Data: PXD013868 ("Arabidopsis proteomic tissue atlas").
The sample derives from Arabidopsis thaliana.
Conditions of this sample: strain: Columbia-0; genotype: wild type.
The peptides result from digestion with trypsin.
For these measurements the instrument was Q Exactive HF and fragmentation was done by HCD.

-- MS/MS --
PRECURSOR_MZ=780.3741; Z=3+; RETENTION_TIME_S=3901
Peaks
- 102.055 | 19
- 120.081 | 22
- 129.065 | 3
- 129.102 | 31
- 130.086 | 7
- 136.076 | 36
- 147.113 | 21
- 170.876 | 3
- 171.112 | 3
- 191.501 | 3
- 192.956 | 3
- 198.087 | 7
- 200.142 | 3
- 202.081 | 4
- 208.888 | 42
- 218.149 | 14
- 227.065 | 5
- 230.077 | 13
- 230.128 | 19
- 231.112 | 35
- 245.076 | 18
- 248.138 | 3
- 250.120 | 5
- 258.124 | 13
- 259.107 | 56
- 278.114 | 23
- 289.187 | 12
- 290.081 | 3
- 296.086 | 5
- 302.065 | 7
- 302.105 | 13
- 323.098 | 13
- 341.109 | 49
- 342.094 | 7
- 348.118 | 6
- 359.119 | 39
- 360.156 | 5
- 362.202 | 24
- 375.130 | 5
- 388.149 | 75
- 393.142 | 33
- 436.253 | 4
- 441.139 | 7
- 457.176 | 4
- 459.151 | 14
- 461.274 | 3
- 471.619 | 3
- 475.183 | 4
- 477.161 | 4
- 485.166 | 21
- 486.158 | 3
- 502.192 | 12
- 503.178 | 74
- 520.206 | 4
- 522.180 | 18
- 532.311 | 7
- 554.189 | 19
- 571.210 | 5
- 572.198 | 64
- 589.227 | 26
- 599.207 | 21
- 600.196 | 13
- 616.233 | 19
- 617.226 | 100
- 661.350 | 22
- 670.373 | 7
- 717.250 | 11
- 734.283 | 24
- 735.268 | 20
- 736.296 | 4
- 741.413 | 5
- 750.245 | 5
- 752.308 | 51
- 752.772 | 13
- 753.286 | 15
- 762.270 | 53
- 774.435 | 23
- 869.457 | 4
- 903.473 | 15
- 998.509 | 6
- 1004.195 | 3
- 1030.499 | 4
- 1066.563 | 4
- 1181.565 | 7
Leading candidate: VAKEELAQEC(+57.02)DYEIEAVSQK (probable)
PTMs: carbamidomethylation on C10 | Calculated monoisotopic mass: 2338.0999 Da | Backbone bonds with an ion: 13 of 19 | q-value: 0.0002 | Neutral mass: 2338.100 Da
Assigned peaks:
imm E 102.055
y1-H2O 129.102
y1-NH3 130.086
imm Y 136.076
y1 147.113
b2 171.112
y3 362.202
y4 461.274
y5 532.311
y6 661.350
b6 670.373
b7 741.413
y7 774.435
b8 869.457
y8 903.473
b9 998.509
y10 1181.565